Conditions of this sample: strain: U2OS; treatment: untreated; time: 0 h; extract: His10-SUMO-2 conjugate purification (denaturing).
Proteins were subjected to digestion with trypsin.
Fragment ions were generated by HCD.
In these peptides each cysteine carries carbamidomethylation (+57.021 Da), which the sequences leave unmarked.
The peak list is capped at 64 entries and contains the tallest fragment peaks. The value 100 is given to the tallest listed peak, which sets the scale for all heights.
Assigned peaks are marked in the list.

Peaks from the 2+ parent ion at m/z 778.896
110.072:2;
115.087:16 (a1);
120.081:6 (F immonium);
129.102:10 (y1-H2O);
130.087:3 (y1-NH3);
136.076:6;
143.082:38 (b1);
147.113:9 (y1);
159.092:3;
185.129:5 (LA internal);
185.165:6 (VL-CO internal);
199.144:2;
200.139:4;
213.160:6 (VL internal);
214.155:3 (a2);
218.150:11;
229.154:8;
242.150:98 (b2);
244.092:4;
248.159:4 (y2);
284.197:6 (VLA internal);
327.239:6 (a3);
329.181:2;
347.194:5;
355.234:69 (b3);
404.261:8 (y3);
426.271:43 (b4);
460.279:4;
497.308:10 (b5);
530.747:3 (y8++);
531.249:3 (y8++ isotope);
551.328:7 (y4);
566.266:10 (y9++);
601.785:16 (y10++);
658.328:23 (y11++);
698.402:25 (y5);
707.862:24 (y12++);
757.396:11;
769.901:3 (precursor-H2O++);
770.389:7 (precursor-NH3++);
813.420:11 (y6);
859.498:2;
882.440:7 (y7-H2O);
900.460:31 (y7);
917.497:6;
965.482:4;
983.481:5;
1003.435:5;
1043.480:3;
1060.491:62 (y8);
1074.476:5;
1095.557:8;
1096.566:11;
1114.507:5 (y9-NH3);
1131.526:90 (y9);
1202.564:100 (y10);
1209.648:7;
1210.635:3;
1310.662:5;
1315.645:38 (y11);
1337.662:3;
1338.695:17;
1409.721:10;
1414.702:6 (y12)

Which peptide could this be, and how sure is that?
[+43.0058]-VVLAACSDFFRTK
Match probability: 99%
Runners-up: nothing close

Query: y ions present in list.
y1, y2, y3, y4, y5, y6, y7, y8, y9, y10, y11 and y12.

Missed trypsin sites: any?
Missed sites: 1, after R11.

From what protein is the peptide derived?
Zinc finger and BTB domain-containing protein 44 (ZBTB44, Q8NCP5), residues 47 to 59.